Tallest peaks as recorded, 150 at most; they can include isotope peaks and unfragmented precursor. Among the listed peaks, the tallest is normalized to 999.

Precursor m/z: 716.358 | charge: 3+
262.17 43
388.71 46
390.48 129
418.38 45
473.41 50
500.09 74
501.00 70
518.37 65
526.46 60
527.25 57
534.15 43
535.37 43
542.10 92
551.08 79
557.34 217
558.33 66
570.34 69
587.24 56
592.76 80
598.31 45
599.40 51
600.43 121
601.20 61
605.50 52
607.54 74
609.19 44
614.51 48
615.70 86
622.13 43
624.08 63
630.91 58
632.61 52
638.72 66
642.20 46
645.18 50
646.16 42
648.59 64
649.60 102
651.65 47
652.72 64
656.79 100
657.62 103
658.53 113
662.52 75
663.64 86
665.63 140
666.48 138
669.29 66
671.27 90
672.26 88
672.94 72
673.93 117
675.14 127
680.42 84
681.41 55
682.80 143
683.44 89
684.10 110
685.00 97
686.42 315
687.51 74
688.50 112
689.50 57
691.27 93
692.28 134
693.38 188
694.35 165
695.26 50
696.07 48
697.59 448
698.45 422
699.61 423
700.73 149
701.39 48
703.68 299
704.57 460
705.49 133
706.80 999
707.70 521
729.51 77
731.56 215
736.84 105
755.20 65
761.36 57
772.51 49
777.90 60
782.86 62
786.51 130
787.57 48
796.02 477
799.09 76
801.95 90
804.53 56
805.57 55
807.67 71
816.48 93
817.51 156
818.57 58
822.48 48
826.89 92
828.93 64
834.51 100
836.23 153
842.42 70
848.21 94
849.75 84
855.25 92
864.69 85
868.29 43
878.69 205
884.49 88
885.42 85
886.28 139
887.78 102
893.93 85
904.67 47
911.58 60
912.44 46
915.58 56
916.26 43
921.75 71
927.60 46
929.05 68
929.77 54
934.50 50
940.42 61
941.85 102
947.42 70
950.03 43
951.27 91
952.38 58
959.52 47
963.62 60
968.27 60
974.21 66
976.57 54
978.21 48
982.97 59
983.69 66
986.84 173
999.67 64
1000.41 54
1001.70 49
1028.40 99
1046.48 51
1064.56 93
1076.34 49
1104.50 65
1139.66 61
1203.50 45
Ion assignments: 557.34 (y5), 558.33 (y5 M+1), 686.42 (y6), 687.51 (y6 M+1), 731.56 (b13²⁺), 796.02 (b14²⁺), 816.48 (b7), 817.51 (y7), 818.57 (y7 M+1), 893.93 (b16²⁺), 1046.48 (y9)
Possible identities:
* RGDQPVYLATTQMEPVDAR, 98%
Mods: none
Elemental formula: C91H147N27O31S
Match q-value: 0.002
Measured neutral mass: 2146.052 Da

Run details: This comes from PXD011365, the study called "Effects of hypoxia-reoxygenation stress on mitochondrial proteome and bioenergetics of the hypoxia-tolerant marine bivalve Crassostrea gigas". Organism: Magallana gigas. Sample conditions: material: gill mitochondria. The peptides come from proteins digested with trypsin. MS2 fragmentation method: CID. Fragment m/z values are accurate only to about 0.5.